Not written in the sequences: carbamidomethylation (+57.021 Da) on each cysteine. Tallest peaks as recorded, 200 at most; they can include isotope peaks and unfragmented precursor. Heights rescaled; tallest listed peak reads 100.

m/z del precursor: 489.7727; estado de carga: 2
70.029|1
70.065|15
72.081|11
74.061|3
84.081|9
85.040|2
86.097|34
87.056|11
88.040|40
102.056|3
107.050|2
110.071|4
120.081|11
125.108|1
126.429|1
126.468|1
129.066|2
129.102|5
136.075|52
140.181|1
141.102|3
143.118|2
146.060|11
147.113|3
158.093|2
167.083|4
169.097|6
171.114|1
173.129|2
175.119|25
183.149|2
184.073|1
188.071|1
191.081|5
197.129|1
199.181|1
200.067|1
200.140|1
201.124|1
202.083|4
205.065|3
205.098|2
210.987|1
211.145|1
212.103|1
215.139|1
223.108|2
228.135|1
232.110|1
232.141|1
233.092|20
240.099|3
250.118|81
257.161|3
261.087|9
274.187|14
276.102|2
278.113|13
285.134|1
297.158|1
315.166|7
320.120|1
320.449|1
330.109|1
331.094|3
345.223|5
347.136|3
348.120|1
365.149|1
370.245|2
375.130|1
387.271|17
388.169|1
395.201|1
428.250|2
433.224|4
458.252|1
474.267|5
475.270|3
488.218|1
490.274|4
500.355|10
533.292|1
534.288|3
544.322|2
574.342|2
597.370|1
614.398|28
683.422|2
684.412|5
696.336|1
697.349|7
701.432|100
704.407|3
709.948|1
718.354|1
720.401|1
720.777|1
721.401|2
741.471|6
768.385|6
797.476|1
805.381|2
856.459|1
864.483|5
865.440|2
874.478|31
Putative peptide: NYSNLLVR
Estimated confidence: 99%
Elemental formula: C43H71N13O13; Theoretical neutral mass: 977.5294 Da; Precursor error: +1.4 ppm; Explained intensity: 59%; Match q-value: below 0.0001; From protein: H/ACA ribonucleoprotein complex subunit CBF5 (SMACR_03984, A0A8S9A4D1); Residues: 27-34; Species: Sordaria macrospora; Residues whose order the peaks leave open: N1-Y2
Interpreted peaks:
immonium V	72.081
immonium L/I	86.097
a1	87.056
immonium Y	136.075
y1-NH3	158.093
y1	175.119
internal SN-H2O	184.073
internal NL-CO	200.140
internal SN	202.083
internal NL	228.135
a2	250.118
y2-NH3	257.161
b2-NH3	261.087
y2	274.187
b2	278.113
internal SNL-H2O	297.158
internal SNL	315.166
b3-H2O	347.136
b3-NH3	348.120
b3	365.149
y3-NH3	370.245
y3	387.271
internal SNLL	428.250
y4	500.355
y5-NH3	597.370
y5	614.398
y6-H2O	683.422
y6	701.432

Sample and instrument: Species sampled: Sordaria macrospora. Sample conditions: strain: R19027 (wild type); genotype: wild type; genome: PRJNA391581; material: mycelium; time: 7 days; medium: BMM liquid medium; method: trypsin digestion, pH 8. The digesting enzyme was trypsin.